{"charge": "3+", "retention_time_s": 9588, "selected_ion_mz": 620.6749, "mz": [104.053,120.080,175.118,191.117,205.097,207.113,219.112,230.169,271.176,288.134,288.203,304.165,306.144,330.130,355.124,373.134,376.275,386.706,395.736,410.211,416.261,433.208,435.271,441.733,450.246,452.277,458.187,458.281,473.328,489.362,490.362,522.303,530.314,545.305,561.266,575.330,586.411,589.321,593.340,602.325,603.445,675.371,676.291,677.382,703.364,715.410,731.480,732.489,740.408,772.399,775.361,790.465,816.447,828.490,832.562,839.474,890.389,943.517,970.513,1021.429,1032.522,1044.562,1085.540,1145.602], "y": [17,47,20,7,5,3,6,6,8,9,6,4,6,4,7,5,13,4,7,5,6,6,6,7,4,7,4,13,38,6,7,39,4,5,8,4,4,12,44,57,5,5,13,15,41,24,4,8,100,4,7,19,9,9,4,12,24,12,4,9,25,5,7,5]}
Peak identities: 175.118 y1+, 416.261 y3+, 545.305 y4+, 602.325 y5+, 715.410 y6+, 828.490 y7+, 943.517 y8+, 1044.562 y9+, 458.281 b2+, 589.321 b3+, 703.364 b4+, 816.447 b5+, 1032.522 b7+, 1145.602 b8+, 675.371 a4+, 104.053 immonium M, 230.169 intact tag
Call: (tmt)-IDMNLTDLLGELQR
Conf.: strong, 95%
Modified residues: a TMT 6/10/11-plex tag on the N-terminus | Calculated monoisotopic mass: 1859.0025 Da | Precursor mass error: +0.2 ppm | Bond coverage: 11 of 13 | Order not shown by the fragments: I1-D2, L12-Q13
Likely interfering peptide: (tmt)-NSVFLIEMLLPK(tmt) [z=3] - 376.275 y1+, 473.328 y2+, 530.314 b3+, 586.411 y3+, 677.382 b4+, 790.465 b5+

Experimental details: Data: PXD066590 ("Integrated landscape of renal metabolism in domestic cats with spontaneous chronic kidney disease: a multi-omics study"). This sample is of Felis catus origin. The sample: material: kidney medulla. enzyme=trypsin. MS instrument: Orbitrap Fusion Lumos.